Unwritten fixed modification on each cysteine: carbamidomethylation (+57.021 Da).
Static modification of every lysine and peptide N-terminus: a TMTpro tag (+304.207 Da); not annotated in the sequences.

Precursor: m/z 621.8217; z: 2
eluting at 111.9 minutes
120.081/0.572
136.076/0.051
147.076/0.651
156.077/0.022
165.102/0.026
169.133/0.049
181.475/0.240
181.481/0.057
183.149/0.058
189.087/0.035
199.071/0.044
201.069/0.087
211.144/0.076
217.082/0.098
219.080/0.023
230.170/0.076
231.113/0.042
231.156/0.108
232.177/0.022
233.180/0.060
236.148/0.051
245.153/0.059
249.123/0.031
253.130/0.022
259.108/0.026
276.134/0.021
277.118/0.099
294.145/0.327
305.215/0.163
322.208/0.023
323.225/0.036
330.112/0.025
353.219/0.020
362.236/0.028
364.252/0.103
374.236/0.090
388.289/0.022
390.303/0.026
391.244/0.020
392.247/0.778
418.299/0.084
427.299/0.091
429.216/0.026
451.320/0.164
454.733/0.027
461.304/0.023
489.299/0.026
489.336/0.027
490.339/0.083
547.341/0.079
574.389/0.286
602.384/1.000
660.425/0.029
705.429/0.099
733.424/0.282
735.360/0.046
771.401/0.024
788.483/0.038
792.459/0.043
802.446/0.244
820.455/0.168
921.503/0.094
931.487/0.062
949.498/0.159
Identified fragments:
147.076  y1
294.145  y2
392.247  b1
489.299  b2
602.384  b3
733.424  b4
820.455  b5
949.498  b6
276.134  y2-18
277.118  y2-17
802.446  b5-18
931.487  b6-18
364.252  a1
461.304  a2
574.389  a3
705.429  a4
792.459  a5
921.503  a6
183.149  PL-28 internal
189.087  SE-28 internal
199.071  SE-18 internal
201.069  MS-18 internal
211.144  PL internal
217.082  SE internal
219.080  MS internal
429.216  PLMS internal
120.081  immonium F
305.215  cleaved tag
Possible identities: {"SPLMSEFQ": "secure, 99%"}
Modifications: only the fixed ones; Chemical formula: C49[13C]7H88N10[15N]2O17S; Calculated monoisotopic mass: 1241.6287 Da; Mass error: +0.1 ppm; Backbone bonds with an ion: 7 of 7; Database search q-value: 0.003; Precursor neutral mass: 1241.629 Da; Stretches of unproven order: none

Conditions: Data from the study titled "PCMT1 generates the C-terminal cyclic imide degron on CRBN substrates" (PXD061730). The study's record names Homo sapiens and Mus musculus. Urea lysis, reduction and alkylation, methanol-chloroform precipitation, Lys-C/trypsin digestion, TMTpro 16-plex labelling, high-pH reverse-phase fractionation into 20 pooled fractions, LC-MS/MS on an Orbitrap Eclipse. Sample details: run type: fraction series; material: hippocampus; tmt channels: wild type and Crbn knockout mice (4 each); fraction: 4. Protein digestion was performed with trypsin. Recorded with HCD fragmentation (instrument: Orbitrap Eclipse).